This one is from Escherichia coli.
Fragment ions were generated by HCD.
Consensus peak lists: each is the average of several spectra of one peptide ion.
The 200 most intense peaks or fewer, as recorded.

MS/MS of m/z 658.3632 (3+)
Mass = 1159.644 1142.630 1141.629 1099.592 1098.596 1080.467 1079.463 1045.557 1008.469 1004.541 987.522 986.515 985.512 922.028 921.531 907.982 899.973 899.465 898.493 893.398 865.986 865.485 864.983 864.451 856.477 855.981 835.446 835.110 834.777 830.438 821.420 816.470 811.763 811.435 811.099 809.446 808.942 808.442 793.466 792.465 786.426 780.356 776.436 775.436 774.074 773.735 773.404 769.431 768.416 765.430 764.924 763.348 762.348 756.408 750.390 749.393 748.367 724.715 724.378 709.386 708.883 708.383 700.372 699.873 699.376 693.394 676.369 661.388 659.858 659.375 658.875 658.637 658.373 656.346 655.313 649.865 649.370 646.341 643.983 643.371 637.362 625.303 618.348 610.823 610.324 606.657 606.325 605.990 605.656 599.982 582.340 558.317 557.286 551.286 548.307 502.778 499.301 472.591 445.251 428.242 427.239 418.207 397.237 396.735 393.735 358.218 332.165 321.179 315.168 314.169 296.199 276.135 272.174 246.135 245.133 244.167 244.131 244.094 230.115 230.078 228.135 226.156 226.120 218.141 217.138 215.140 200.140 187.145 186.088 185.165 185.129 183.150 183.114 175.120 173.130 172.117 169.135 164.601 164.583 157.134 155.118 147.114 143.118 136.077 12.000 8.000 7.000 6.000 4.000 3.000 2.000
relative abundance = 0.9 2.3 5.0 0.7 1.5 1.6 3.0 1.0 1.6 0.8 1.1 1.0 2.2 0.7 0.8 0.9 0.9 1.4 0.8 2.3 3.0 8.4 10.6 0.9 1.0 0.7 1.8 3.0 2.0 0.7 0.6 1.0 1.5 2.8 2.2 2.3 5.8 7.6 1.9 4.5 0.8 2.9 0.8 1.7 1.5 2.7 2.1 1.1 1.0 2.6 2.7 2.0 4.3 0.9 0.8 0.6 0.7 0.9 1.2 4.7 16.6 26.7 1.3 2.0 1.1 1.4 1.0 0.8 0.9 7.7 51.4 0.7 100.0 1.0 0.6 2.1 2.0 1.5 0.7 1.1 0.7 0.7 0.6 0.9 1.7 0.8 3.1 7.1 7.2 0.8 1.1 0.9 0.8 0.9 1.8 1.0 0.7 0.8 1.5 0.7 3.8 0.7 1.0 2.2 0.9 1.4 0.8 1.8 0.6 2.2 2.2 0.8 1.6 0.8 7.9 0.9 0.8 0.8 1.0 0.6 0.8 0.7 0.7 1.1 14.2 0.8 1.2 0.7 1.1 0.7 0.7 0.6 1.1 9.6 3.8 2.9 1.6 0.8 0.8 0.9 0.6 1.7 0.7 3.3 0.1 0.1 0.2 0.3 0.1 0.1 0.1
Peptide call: MILSLPVTNPDVPHAGRR
Estimated probability: 99%
Elemental formula: C86H145N27O24S
Monoisotopic mass: 1972.0676 Da
Bond coverage: 10 of 17
Species: Escherichia coli
Order not shown by the fragments: P6-V7, T8-N9, P10-D11, P13-R17
Ions assigned:
mz,ion
175.120,y1
217.138,a2
218.141,a2 isotope
245.133,b2
246.135,b2 isotope
315.168,internal-VTN
358.218,b3
396.735,y7^2+
397.237,y7^2+ isotope
427.239,b4-H2O
428.242,b4-H2O isotope
445.251,b4
502.778,y9^2+
551.286,y10-NH3^2+
610.324,y11^2+
610.823,y11^2+ isotope
658.373,parent^3+
676.369,y6-NH3
693.394,y6
699.376,y13-H2O^2+
699.873,y13-NH3^2+
700.372,y13-NH3^2+ isotope
708.383,y13^2+
708.883,y13^2+ isotope
709.386,y13^2+ 2nd isotope
749.393,b14-NH3^2+
756.408,y14-NH3^2+
764.924,y14^2+
765.430,y14^2+ isotope
775.436,y7-NH3
776.436,y7-NH3 isotope
792.465,y7
793.466,y7 isotope
808.442,y15^2+
808.942,y15^2+ isotope
809.446,y15^2+ 2nd isotope
855.981,y16-H2O^2+
856.477,y16-NH3^2+
864.983,y16^2+
865.485,y16^2+ isotope
865.986,y16^2+ 2nd isotope
921.531,y17^2+
922.028,y17^2+ isotope
987.522,y9-NH3
1004.541,y9